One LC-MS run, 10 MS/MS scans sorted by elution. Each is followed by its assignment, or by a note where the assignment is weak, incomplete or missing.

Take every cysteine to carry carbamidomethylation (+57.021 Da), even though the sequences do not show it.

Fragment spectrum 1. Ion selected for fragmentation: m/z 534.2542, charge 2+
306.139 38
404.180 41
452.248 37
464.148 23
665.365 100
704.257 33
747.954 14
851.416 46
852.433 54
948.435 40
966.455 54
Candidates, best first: {"TDDANVYAAK": 0.90}
Mods: none
Elemental formula: C45H70N12O18
Calculated mass: 1066.4931 Da
Order not fixed by the main ion series: D3-A4, N5-V6, Y7-K10
Labelled peaks: 452.248 -> y4; 665.365 -> y6; 851.416 -> y8; 948.435 -> y9-H2O; 966.455 -> y9

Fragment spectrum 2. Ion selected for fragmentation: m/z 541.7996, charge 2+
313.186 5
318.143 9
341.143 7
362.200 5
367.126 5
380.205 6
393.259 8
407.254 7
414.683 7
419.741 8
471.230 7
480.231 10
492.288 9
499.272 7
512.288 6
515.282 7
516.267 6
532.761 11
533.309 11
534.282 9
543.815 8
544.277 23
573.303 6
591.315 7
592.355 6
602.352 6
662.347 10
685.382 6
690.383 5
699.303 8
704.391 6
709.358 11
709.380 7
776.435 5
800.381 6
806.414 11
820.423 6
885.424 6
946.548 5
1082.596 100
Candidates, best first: {"HGLIAGATGTGK": 0.90}
Mods: none
Elemental formula: C46H79N15O15
Calculated mass: 1081.5880 Da
Order not fixed by the main ion series: H1-I4, A7-T8, G9-K12
Labelled peaks: 362.200 -> y4; 492.288 -> b5; 516.267 -> y6-H2O; 534.282 -> y6; 573.303 -> y7-H2O; 591.315 -> y7; 662.347 -> y8

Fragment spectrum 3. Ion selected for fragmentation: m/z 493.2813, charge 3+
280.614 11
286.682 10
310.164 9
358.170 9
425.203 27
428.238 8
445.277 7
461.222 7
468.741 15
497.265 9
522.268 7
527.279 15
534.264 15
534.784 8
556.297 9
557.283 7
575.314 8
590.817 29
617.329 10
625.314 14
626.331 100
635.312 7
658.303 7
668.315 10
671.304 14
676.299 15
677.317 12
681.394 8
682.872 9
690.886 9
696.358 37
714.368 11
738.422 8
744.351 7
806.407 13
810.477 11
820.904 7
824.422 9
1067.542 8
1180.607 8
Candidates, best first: {"LIALDKQASIYDK": 0.99}
Mods: none
Elemental formula: C67H112N16O21
Calculated mass: 1476.8188 Da
Protein: RND efflux system, outer membrane lipoprotein, NodT family (Fjoh_3240, A5FEW1)
Order not fixed by the main ion series: D5-K6, S9-I10, Y11-K13
Labelled peaks: 425.203 -> y3; 534.264 -> y9++; 590.817 -> y10++; 617.329 -> y11-H2O++; 625.314 -> y5; 626.331 -> y11++; 682.872 -> y12++; 696.358 -> y6; 806.407 -> y7-H2O; 824.422 -> y7; 1067.542 -> y9; 1180.607 -> y10

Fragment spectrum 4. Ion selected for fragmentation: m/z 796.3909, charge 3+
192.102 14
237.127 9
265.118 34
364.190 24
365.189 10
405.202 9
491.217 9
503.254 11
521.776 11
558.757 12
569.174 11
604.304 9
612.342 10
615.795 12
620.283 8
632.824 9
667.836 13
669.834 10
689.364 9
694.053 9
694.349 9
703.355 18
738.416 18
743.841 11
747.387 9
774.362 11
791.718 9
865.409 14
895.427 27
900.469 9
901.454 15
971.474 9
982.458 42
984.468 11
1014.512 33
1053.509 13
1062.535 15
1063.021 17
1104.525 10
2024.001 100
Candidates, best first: {"TYVPAKENVFNAASTNQFSGNK": 0.90}
Mods: none
Elemental formula: C105H159N29O35
Calculated mass: 2386.1553 Da
Protein: Outer membrane protein beta-barrel domain-containing protein (Fjoh_0072, A5FNV8)
Order not fixed by the main ion series: T1-Y2, P4-A12, T15-F18, S19-K22
Labelled peaks: 237.127 -> a2; 265.118 -> b2; 364.190 -> b3; 405.202 -> y4; 667.836 -> b12++; 694.349 -> b13-H2O++; 703.355 -> b13++; 895.427 -> y8; 982.458 -> y9; 1053.509 -> y10; 2024.001 -> y19

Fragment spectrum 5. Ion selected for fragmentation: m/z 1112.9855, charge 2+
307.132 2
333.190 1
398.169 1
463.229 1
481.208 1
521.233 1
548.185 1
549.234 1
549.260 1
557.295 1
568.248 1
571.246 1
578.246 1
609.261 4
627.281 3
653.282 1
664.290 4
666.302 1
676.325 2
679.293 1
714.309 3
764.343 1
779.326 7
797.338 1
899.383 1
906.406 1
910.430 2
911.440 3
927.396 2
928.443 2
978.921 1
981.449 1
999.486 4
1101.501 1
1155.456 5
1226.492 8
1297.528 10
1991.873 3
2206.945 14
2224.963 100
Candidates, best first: {"FSYTQSTIAANDFDSDETGR": 0.90}
Mods: none
Elemental formula: C94H137N25O38
Calculated mass: 2223.9556 Da
Protein: DUF6089 domain-containing protein (SAMN05444388_101220, A0A1M5G1Z7)
Order not fixed by the main ion series: F1-Y3, T4-Q5, T7-I8, N11-F13, S15-E17, T18-R20
Labelled peaks: 333.190 -> y3; 398.169 -> b3; 481.208 -> b4-H2O; 609.261 -> b5-H2O; 627.281 -> b5; 664.290 -> y6; 714.309 -> b6; 779.326 -> y7; 910.430 -> b8-H2O; 928.443 -> b8; 999.486 -> b9; 1155.456 -> y10; 1226.492 -> y11; 1297.528 -> y12; 2224.963 -> prec

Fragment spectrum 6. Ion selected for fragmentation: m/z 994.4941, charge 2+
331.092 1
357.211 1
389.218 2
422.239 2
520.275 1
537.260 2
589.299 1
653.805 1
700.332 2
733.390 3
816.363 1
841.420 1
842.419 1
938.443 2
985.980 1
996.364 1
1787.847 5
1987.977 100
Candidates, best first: {"IKDYNVGNIGVDYDFGAK": 0.90}
Mods: none
Elemental formula: C90H134N22O29
Calculated mass: 1986.9687 Da
Protein: Iron complex outermembrane recepter protein (SAMN05444388_10372, A0A1M5KGD8)
Order not fixed by the main ion series: I1-D3, N5-V6, G7-D12, F15-K18
Labelled peaks: 357.211 -> b3; 422.239 -> y4; 520.275 -> b4; 537.260 -> y5; 700.332 -> y6; 733.390 -> b6; 985.980 -> prec-NH3++; 1987.977 -> prec

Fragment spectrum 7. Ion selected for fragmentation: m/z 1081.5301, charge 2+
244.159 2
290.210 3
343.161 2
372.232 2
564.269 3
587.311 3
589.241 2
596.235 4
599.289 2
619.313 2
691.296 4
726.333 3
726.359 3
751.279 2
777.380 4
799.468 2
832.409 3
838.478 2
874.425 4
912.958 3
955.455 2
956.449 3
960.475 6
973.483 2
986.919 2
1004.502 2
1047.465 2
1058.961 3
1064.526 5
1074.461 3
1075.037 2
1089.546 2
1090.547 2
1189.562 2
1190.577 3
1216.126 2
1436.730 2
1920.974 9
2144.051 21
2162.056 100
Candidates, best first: {"QNPEGSLFVTSGLGGMSGAQPK": 0.90}
Mods: none
Elemental formula: C92H148N26O32S
Calculated mass: 2161.0474 Da
Protein: Urocanate hydratase (hutU, A5FIN3)
Order not fixed by the main ion series: Q1-N2, P3-L7, F8-V9, S11-L13, G14-M16, S17-K22
Labelled peaks: 587.311 -> y6; 596.235 -> b6-NH3; 726.333 -> b7; 832.409 -> y9; 955.455 -> b9-NH3; 960.475 -> y20++; 1089.546 -> y12; 1090.547 -> y12 M+1; 1190.577 -> y13; 1436.730 -> y15; 2162.056 -> prec

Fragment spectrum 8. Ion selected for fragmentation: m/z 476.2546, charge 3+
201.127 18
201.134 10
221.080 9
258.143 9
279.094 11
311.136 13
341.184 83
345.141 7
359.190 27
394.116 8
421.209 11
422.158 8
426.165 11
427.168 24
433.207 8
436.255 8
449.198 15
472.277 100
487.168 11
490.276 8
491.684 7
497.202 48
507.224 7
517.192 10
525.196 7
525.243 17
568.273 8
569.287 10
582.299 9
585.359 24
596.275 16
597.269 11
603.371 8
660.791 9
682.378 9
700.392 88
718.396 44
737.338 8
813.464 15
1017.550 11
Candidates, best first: {"VFYDAIDIIETK": 0.90}
Mods: none
Elemental formula: C67H103N13O21
Calculated mass: 1425.7391 Da
Protein: Small ribosomal subunit protein uS7 (rpsG, A5FMY4)
Order not fixed by the main ion series: V1-Y3, I8-K12
Labelled peaks: 359.190 -> y3-H2O; 426.165 -> internal FYD; 472.277 -> y4-H2O; 497.202 -> internal FYDA; 507.224 -> b4-H2O; 525.243 -> b4; 582.299 -> y10-NH3++; 585.359 -> y5-H2O; 596.275 -> b5; 603.371 -> y5; 700.392 -> y6-H2O; 718.396 -> y6; 813.464 -> y7-H2O; 1017.550 -> y9

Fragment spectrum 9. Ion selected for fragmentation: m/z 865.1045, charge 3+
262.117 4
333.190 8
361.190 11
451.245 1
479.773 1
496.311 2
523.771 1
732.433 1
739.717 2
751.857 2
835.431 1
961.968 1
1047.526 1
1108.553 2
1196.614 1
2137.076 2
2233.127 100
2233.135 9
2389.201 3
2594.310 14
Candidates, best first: {"GFGVPTLIAVHPENDPNGFGLDQAK": 0.60}
Labelled peaks: 262.117 -> b3; 333.190 -> a4; 361.190 -> b4; 496.311 -> internal PTLIA; 523.771 -> y10++; 835.431 -> y8; 1108.553 -> y21-NH3++; 2233.127 -> y21; 2389.201 -> y23

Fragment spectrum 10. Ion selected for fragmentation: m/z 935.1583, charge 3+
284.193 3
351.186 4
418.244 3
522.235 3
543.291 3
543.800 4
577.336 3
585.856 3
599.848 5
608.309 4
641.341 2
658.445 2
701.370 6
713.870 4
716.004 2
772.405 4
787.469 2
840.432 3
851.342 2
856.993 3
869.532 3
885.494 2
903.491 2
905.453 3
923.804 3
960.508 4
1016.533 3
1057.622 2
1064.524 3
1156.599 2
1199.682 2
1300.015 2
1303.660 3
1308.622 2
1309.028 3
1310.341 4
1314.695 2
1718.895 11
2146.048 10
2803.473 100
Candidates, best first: {"LLGFVKPNVTEYEVEAELAHEFIR": 0.90}
Mods: none
Elemental formula: C130H199N31O38
Calculated mass: 2802.4592 Da
Protein: Xaa-Pro aminopeptidase (SAMN05444388_109128, A0A1M5S5B0)
Order not fixed by the main ion series: L1-G3, F4-K6, P7-N8, V9-E11, Y12-E15, A16-E17, H20-R24
Labelled peaks: 284.193 -> b3; 351.186 -> y5++; 418.244 -> y3-NH3; 543.291 -> y9++; 599.848 -> b11++; 701.370 -> y5; 772.405 -> y6; 869.532 -> b8; 885.494 -> y7; 1016.533 -> b18++; 1064.524 -> y18-H2O++; 1718.895 -> b15; 2146.048 -> y18; 2803.473 -> prec

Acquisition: The material is from Flavobacterium johnsoniae. Recorded for this sample: medium: CYE medium. Cleaved with trypsin. Instrument for these spectra: timsTOF Pro.